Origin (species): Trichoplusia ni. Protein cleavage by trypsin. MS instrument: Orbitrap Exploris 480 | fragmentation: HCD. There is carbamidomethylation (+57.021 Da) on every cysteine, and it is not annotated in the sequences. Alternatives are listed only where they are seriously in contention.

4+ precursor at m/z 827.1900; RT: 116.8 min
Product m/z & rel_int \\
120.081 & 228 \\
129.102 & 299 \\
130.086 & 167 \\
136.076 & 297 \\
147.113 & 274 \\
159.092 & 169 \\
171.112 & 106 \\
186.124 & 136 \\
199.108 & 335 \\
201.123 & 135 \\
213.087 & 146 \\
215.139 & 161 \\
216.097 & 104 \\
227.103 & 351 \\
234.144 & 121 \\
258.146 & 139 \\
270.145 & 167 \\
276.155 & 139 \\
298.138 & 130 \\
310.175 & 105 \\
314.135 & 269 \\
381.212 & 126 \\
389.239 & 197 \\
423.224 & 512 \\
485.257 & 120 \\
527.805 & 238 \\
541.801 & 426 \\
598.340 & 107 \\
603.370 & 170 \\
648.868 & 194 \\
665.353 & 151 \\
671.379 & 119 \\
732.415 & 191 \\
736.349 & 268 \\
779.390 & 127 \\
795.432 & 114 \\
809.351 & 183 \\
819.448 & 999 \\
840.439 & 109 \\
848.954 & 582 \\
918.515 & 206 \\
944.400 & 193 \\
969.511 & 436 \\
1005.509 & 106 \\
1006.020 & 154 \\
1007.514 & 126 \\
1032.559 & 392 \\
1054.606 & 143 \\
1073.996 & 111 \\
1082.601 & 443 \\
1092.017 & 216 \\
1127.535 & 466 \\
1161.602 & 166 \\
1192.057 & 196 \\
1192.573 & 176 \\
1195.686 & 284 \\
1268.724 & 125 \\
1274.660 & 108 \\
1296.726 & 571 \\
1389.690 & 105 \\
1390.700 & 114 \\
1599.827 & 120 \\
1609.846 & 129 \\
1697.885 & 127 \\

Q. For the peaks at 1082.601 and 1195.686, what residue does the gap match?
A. The separation is 113.085, consistent with leucine or isoleucine (L/I) at residue mass 113.084.

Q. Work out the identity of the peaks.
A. 147.11 -> y1 +K; 276.16 -> y2 +E; 389.24 -> y3 +L; 603.37 -> y5 +TL; 732.42 -> y6 +E; 819.45 -> y7 +S; 918.52 -> y8 +V; 1032.56 -> y9 +N; 1161.60 -> y10 +E; 1389.69 -> y12 +DL; 1599.83 -> y14 +PL; 848.95 -> y15^2+ +P; 1005.51 -> y18^2+ +PDT; 671.38 -> b6; 969.51 -> b9 +PSN; 485.26 -> b9^2+; 1082.60 -> b10 +I; 541.80 -> b10^2+; 1195.69 -> b11 +L; 598.34 -> b11^2+; 1296.73 -> b12 +T; 648.87 -> b12^2+; 1609.85 -> b15 +PDT; 129.10 -> y1-H2O; 130.09 -> y1-NH3; 258.15 -> y2-H2O; 840.44 -> y15-NH3^2+; 270.15 -> b3-H2O; 1054.61 -> a10; 1268.72 -> a12; 171.11 -> int TP-CO; 199.11 -> int TP; 201.12 -> int SL; 213.09 -> int PD; 215.14 -> int LT; 314.14 -> int TPD; 423.22 -> int PPLD; 665.35 -> int PPLDLE; 1390.70 -> y12 M+1

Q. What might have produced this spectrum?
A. SSLLNRPSNILTPDTPPLDLENVSETLLEK (confidence 98%)